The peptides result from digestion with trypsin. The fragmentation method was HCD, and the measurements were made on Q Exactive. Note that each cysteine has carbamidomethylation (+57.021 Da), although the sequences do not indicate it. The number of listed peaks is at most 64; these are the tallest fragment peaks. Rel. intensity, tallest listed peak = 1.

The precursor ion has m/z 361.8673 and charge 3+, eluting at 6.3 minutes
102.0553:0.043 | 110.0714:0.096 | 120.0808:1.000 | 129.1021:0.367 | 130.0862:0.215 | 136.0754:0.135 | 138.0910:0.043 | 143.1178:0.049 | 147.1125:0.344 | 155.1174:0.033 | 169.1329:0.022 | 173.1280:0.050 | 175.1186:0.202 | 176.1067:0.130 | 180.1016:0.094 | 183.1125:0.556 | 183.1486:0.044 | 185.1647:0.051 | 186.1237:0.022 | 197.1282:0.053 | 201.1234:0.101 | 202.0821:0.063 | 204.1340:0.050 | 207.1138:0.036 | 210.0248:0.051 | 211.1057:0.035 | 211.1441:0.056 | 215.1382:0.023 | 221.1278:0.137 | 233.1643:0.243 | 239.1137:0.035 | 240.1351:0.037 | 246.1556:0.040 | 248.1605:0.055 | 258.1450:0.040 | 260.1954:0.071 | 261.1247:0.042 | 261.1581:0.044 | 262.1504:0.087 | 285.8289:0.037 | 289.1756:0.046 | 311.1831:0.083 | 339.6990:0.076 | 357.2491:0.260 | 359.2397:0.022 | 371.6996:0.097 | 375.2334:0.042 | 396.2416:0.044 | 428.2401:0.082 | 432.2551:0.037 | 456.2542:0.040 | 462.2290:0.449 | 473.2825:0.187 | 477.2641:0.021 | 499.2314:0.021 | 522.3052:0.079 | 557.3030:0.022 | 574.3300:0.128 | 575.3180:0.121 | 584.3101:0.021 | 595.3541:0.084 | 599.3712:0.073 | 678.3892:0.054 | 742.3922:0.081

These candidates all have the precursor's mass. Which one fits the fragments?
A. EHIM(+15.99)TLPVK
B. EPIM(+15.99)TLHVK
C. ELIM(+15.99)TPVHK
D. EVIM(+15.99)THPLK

Answer: D

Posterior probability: 0.99
Annotated peaks: 102.0553 is a1; 110.0714 is immonium H; 129.1021 is y1-H2O; 130.0862 is y1-NH3; 147.1125 is y1; 201.1234 is a2; 211.1057 is b2-H2O; 260.1954 is y2; 285.8289 is y7 3+; 289.1756 is y5-H2O 2+; 339.6990 is y6-CH4SO 2+; 357.2491 is y3; 371.6996 is y6 2+; 396.2416 is y7-CH4SO 2+; 428.2401 is y7 2+; 499.2314 is int IM(+15.99)TH; 595.3541 is y5; 678.3892 is y6-CH4SO; 742.3922 is y6